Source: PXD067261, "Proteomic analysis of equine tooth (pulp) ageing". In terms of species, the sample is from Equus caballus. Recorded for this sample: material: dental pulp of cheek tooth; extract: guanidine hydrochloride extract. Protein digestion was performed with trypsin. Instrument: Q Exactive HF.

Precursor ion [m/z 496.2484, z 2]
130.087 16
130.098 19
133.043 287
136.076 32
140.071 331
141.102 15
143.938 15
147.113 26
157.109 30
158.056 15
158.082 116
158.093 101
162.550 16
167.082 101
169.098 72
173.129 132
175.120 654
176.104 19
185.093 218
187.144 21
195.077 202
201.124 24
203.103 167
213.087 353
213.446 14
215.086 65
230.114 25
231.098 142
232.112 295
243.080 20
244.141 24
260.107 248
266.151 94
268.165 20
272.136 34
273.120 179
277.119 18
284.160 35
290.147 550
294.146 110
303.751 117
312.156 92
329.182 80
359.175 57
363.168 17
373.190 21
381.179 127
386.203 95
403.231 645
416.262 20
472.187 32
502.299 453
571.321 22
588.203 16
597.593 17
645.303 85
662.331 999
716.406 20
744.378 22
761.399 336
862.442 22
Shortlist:
#1 ETVC(cam)VLDR (99%)
Modifications: carbamidomethylation on C4 | Elemental formula: C40H70N12O15S | Theoretical neutral mass: 990.4804 Da | Precursor error: +1.8 ppm | Explained intensity: 74% | Backbone bonds with an ion: 7 of 7 | Organism: Equus caballus | Measured neutral mass: 990.482 Da | Stretches of unproven order: none
Ion assignments: 133.043: imm. C(cam), 157.109: y1-H2O, 158.093: y1-NH3, 173.129: int. TV-CO, 175.120: y1, 201.124: int. TV, 203.103: a2, 213.087: b2-H2O, 231.098: b2, 232.112: int. VC(cam)-CO, 260.107: int. VC(cam), 272.136: y2-H2O, 273.120: y2-NH3, 290.147: y2, 312.156: b3-H2O, 359.175: int. VC(cam)V, 373.190: int. C(cam)VL, 386.203: y3-NH3, 403.231: y3, 472.187: b4-H2O, 502.299: y4, 645.303: y5-NH3, 662.331: y5, 744.378: y6-NH3, 761.399: y6, 862.442: y7